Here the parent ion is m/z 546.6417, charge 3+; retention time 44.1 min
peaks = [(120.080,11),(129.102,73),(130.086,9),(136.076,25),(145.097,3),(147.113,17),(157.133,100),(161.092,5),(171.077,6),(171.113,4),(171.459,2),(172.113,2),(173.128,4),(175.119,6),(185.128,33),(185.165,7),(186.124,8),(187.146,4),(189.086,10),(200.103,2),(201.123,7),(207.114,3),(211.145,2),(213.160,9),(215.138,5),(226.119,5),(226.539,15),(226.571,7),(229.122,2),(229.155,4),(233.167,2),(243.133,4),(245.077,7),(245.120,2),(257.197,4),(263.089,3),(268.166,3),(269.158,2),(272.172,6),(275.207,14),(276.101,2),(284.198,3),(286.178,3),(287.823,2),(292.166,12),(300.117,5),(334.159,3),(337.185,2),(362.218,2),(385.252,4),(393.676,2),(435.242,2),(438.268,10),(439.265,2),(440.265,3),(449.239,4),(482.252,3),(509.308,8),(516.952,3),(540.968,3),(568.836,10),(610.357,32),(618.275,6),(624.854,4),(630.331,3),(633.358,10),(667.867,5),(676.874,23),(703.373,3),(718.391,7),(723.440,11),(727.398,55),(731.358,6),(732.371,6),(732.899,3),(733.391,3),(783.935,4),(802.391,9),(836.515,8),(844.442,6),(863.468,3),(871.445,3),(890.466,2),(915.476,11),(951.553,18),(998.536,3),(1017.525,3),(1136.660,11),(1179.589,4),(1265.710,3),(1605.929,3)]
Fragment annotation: 157.13 a2, 129.10 y1-H2O, 727.40 y13^2+, 185.13 b2, 610.36 y5, 136.08 immonium Y, 676.87 y12^2+, 951.55 y8, 147.11 y1, 275.21 y2, 292.17 int. YK, 723.44 y6, 1136.66 y10, 915.48 b9, 438.27 y3, 568.84 y10^2+, 189.09 int. TS, 633.36 y11^2+, 802.39 b8, 130.09 y1-NH3, 836.52 y7, 186.12 int. GK, 509.31 y4, 718.39 y13-H2O^2+, 171.08 int. TS-H2O, 667.87 y12-H2O^2+, 161.09 int. TS-CO, 215.14 int. LT, 783.94 y14^2+, 257.20 y2-H2O, 449.24 b9-H2O^2+, 1265.71 y11, 286.18 b3, 268.17 b3-H2O, 540.97 precursor-NH3^3+
Possible identities:
  ALTSEGKDLLTAYKK (99%)
Modified residues: none | Elemental formula: C73H124N18O24 | Calculated monoisotopic mass: 1636.9036 Da | Error: -0.2 ppm | Explained intensity: 72%

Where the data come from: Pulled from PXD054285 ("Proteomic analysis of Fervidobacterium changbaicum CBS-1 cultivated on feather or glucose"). The sample was sourced from Fervidobacterium changbaicum. Comparative shotgun proteomics of the thermophilic bacterium Fervidobacterium changbaicum CBS-1 grown anaerobically on chicken feather or glucose as sole carbon source. Cellular proteome and exoproteome were analysed to find enzymes involved in feather keratin degradation. Sample conditions: strain: CBS-1; genome: CP026721. The enzyme used for digestion was trypsin. Mass spectrometer used: Orbitrap Exploris 480.